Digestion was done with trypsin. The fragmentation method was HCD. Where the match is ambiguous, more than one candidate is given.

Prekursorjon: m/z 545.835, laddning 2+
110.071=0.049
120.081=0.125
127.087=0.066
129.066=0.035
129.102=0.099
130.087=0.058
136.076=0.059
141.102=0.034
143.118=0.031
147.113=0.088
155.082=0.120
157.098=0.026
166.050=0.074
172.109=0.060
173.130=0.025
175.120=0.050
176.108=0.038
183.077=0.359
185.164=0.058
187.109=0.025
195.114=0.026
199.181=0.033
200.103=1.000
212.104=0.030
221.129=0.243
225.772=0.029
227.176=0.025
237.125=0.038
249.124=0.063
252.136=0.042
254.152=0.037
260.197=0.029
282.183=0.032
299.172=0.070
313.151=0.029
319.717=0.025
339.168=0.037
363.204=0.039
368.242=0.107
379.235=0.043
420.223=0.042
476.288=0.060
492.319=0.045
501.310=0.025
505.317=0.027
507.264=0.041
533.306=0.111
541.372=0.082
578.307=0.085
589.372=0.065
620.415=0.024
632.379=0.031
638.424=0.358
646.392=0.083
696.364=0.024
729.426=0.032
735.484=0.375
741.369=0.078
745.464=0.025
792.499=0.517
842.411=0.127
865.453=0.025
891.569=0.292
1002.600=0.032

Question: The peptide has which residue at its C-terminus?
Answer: K, that is, lysine.

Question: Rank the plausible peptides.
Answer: AQVGPPPALIK [99%]

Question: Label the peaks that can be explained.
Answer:
  127.087 int GP-CO
  129.102 y1-H2O
  130.087 y1-NH3
  147.113 y1
  155.082 int GP
  157.098 int VG
  172.109 a2
  183.077 b2-NH3
  195.114 int PP
  199.181 int LI-CO
  200.103 b2
  227.176 int LI
  252.136 int GPP
  254.152 int VGP
  260.197 y2
  282.183 int PAL
  299.172 b3
  319.717 y6^2
  339.168 b4-NH3
  363.204 int PPPA
  368.242 y7^2
  379.235 int PPAL
  476.288 int PPPAL
  492.319 int PPALI
  541.372 y5
  589.372 int PPPALI
  638.424 y6
  735.484 y7
  792.499 y8
  891.569 y9
  1002.600 y10-NH3

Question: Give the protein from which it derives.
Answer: Eukaryotic translation initiation factor isoform 4G-1 (Q03387), residues 182 to 192; the same sequence is also encoded elsewhere (other genes: 4).

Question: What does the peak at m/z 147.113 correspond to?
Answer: m/z 147.113: y1, the last residue (K), charge 1+.

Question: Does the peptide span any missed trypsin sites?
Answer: Zero missed sites.